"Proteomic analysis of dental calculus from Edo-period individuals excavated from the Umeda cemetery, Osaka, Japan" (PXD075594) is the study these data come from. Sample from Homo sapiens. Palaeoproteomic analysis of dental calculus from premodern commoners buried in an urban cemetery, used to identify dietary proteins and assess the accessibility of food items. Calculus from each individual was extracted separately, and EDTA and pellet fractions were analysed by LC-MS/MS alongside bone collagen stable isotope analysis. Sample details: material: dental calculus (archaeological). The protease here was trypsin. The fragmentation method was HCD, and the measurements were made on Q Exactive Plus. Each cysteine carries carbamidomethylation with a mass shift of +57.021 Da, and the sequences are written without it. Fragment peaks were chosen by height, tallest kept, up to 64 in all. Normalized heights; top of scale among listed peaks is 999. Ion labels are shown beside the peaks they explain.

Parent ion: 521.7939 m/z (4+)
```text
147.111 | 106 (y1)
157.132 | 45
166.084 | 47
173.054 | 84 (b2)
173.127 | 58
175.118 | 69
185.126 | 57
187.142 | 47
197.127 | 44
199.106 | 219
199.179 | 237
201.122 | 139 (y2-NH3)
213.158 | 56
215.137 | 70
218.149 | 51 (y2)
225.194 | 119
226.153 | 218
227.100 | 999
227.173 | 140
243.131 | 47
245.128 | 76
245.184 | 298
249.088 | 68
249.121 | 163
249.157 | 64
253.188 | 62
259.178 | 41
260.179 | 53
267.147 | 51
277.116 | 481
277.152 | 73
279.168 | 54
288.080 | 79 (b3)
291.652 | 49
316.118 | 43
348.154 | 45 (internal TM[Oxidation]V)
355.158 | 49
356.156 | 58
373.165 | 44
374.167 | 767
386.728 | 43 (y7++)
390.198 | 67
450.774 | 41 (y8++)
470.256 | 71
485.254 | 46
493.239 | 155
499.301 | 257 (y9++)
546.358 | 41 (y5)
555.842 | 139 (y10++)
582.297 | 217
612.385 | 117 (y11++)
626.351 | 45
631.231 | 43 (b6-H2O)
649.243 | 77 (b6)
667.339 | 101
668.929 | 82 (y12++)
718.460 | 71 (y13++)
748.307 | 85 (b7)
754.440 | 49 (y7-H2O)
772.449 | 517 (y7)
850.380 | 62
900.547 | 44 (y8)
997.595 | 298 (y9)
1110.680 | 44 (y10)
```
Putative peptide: GDDITM[Oxidation]VLILPKPEKSLAK, 90%
Molecular formula: C93H162N22O29S | Share of listed intensity explained: 30% | Backbone bonds with an ion: 12 of 18 | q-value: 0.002 | Protein: Antithrombin-III (SERPINC1, P01008) | Protein positions: 308-326 | Taxon: Homo sapiens | Precursor neutral mass: 2083.146 Da | Stretches of unproven order: G1-D2, I4-M6, P13-E14, K15-L17